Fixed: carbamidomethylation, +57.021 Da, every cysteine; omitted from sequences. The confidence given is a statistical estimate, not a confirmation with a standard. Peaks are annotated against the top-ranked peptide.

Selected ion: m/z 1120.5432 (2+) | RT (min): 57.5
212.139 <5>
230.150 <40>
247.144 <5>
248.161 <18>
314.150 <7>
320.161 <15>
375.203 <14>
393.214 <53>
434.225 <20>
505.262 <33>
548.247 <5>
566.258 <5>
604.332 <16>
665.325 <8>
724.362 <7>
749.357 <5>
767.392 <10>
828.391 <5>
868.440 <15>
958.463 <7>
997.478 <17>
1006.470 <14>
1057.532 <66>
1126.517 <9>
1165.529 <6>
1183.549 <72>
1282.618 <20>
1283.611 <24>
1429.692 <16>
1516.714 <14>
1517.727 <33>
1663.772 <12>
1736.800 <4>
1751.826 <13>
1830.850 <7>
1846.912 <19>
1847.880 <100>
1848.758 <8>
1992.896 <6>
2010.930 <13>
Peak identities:
mz,ion
248.16,y2 +TK
434.23,y4 +GE
505.26,y5 +A
604.33,y6 +V
767.39,y7 +Y
868.44,y8 +T
997.48,y9 +E
1126.52,y10 +E
1183.55,y11 +G
1282.62,y12 +V
1429.69,y13 +F
1516.71,y14 +S
1663.77,y15 +F
1847.88,y17 +PS
2010.93,y18 +Y
230.15,b2 +TK
393.21,b3 +Y
724.36,b6 +PSF
958.46,b8 +SF
1057.53,b9 +V
1992.90,b18
1165.53,y11-H2O
1830.85,y17-NH3
212.14,b2-H2O
375.20,b3-H2O
247.14,int FV
566.26,int PSFSF
665.33,int PSFSFV
1283.61,y12 isotope
Peptide: TKYPSFSFVGEETYVAGETK
Confidence: almost certain
Other possibilities: none close
Mods: none | Formula: C103H150N22O34 | Calculated mass: 2239.0685 Da | Bonds covered: 15 of 19 | Taxon: Sordaria macrospora | Observed mass: 2239.072 Da | Residues whose order the peaks leave open: T1-K2, P4-S5, G17-E18, T19-K20

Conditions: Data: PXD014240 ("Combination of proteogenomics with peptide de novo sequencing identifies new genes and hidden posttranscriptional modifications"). Organism(s): Sordaria macrospora. Digest: trypsin.